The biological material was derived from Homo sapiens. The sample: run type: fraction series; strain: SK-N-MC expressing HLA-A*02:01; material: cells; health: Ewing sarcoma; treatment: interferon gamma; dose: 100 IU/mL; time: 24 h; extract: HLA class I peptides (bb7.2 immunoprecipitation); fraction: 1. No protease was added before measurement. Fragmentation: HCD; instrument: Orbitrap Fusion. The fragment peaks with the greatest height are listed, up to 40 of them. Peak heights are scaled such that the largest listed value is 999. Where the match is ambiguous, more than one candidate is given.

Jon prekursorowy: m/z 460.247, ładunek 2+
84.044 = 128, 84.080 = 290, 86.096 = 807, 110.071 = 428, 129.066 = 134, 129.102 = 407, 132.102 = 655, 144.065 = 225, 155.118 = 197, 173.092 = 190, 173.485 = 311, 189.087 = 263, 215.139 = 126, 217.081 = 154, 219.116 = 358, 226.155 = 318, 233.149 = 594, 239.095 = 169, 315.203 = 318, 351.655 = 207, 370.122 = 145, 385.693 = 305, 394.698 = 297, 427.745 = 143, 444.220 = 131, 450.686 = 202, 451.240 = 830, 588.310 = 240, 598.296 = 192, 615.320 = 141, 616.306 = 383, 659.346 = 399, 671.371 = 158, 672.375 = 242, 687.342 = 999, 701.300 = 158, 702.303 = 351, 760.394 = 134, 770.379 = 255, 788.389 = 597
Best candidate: ATRDATATL, very high, 99%
Modifications: none; Theoretical neutral mass: 918.4771 Da; Intensity explained: 57%; Bonds covered: 5 of 8; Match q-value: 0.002; Stretches of unproven order: A1-T2, R3-D4, A5-T6
Fragment matches:
m/z 86.10: immonium L/I
m/z 132.10: y1
m/z 173.09: b2
m/z 215.14: y2-H2O
m/z 233.15: y2
m/z 385.69: b8-H2O²⁺
m/z 394.70: b8²⁺
m/z 444.22: b4
m/z 451.24: parent-H2O²⁺
m/z 588.31: a6
m/z 598.30: b6-H2O
m/z 616.31: b6
m/z 659.35: a7
m/z 687.34: b7
m/z 760.39: a8
m/z 770.38: b8-H2O
m/z 788.39: b8